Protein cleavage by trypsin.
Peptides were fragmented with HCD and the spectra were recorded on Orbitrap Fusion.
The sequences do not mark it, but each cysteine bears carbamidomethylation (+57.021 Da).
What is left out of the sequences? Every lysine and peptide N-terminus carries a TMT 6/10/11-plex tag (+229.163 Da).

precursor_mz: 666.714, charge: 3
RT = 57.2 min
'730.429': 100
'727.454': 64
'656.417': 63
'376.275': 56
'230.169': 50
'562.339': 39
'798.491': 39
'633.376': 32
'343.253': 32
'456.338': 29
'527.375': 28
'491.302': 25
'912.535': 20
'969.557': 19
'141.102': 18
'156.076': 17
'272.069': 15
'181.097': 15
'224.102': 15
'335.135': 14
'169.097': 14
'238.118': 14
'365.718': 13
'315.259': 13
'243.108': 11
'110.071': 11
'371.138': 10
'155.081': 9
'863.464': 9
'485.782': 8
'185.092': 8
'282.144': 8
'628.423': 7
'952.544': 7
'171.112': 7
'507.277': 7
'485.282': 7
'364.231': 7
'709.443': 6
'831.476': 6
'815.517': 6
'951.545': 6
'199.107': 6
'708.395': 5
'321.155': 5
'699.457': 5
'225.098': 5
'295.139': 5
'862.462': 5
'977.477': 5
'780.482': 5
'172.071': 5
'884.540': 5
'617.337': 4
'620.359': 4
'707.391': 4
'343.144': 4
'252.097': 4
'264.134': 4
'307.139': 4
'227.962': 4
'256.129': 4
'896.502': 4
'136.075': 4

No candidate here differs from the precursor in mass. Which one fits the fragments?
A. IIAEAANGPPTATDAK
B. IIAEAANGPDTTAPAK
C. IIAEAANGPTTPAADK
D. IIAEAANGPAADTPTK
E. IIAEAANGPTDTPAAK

C, that is, IIAEAANGPTTPAADK. Matched b and y fragment ions: 10 for A, 9 for B, 15 for C, 9 for D and 10 for E.

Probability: 99%
Matched peaks: y5 at 730.429; b5 at 727.454; b4 at 656.417; y1 at 376.275; whole tag at 230.169; y3 at 562.339; b6 at 798.491; y4 at 633.376; b1 at 343.253; b2 at 456.338; b3 at 527.375; y2 at 491.302; b7 at 912.535; b8 at 969.557; PA-CO internal at 141.102; PT-H2O internal at 181.097; PA internal at 169.097; GPT-H2O internal at 238.118; y5^2+ at 365.718; a1 at 315.259; ANG internal at 243.108; GP internal at 155.081; a4 at 628.423; b8-H2O isotope at 952.544; PT-CO internal at 171.112; b5-H2O at 709.443; y6 at 831.476; b8-H2O at 951.545; PT internal at 199.107; a5 at 699.457; b6-H2O at 780.482; NG internal at 172.071; a7 at 884.540; GPT internal at 256.129